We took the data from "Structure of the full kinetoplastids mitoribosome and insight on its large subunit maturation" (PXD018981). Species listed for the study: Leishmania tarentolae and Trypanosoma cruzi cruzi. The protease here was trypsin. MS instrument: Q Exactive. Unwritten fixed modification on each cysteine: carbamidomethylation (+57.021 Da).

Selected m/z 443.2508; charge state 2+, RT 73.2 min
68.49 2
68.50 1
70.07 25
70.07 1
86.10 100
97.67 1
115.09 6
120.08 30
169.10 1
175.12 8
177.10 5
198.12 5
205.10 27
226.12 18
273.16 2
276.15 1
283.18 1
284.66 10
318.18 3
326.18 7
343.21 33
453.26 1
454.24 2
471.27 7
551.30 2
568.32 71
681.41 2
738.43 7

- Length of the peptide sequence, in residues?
  8 residues long.

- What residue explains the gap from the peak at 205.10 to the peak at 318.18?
  The distance between the peaks is 113.08, which fits the residue mass of leucine or isoleucine (L/I), 113.08.

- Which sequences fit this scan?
  1. FGLPQPAR, 99%

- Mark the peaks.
  70.07  imm(P)
86.10  imm(L/I)
120.08  imm(F)
169.10  internal PA
175.12  y1
177.10  a2
198.12  internal PQ-28
205.10  b2
226.12  internal PQ
276.15  y5-17^2
284.66  y5^2
318.18  b3
326.18  y3-17
343.21  y3
453.26  y4-18
454.24  y4-17
471.27  y4
551.30  y5-17
568.32  y5
681.41  y6
738.43  y7

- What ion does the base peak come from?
  Ion: imm(L/I). m/z: 86.10. Corresponds to the immonium ion of leucine or isoleucine.